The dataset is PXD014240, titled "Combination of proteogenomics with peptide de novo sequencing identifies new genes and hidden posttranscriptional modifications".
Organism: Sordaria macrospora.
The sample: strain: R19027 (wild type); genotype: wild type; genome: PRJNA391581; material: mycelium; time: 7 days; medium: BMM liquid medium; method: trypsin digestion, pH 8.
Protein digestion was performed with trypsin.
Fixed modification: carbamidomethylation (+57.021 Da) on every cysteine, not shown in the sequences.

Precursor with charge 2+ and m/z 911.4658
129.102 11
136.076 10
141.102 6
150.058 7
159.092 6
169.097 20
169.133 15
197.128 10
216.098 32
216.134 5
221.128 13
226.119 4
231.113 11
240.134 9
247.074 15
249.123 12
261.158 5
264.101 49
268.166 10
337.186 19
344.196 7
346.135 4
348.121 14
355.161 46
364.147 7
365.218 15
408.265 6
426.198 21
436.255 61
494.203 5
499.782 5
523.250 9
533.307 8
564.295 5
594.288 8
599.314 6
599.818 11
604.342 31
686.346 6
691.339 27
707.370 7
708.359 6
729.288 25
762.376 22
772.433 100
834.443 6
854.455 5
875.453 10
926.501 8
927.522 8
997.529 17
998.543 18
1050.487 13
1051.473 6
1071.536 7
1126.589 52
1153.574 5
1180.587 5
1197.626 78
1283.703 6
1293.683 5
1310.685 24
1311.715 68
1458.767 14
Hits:
#1 APAPVPAPAPGAEALFTNM (very strong, 99%)
PTMs: none
Calculated mass: 1820.9131 Da
Precursor error: +2.2 ppm
Bonds covered: 14 of 18
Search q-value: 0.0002
From protein: Uncharacterized protein (SMACR_02148, A0A8S8ZWF9)
Position in protein: 294-312
Species: Sordaria macrospora
Explained peaks:
129.102 11 ?
136.076 10 ?
141.102 6 a2
150.058 7 y1
159.092 6 ?
169.097 20 b2
169.133 15 internal PV-CO
197.128 10 internal PV
216.098 32 internal TN
216.134 5 ?
221.128 13 internal FT-CO
226.119 4 internal APG
231.113 11 internal FT-H2O
240.134 9 b3
247.074 15 y2-NH3
249.123 12 internal FT
261.158 5 internal LF
264.101 49 y2
268.166 10 internal APV
337.186 19 b4
344.196 7 ?
346.135 4 ?
348.121 14 y3-NH3
355.161 46 internal PGAE
364.147 7 ?
365.218 15 internal PAPV
408.265 6 ?
426.198 21 internal PGAEA
436.255 61 b5
494.203 5 y4-H2O
499.782 5 ?
523.250 9 internal PAPGAE
533.307 8 b6
564.295 5 ?
594.288 8 ?
599.314 6 ?
599.818 11 ?
604.342 31 b7
686.346 6 ?
691.339 27 ?
707.370 7 ?
708.359 6 ?
729.288 25 ?
762.376 22 ?
772.433 100 b9
834.443 6 ?
854.455 5 ?
875.453 10 ?
926.501 8 b11
927.522 8 ?
997.529 17 b12
998.543 18 ?
1050.487 13 y10
1051.473 6 ?
1071.536 7 ?
1126.589 52 b13
1153.574 5 ?
1180.587 5 ?
1197.626 78 b14
1283.703 6 ?
1293.683 5 ?
1310.685 24 b15
1311.715 68 ?
1458.767 14 ?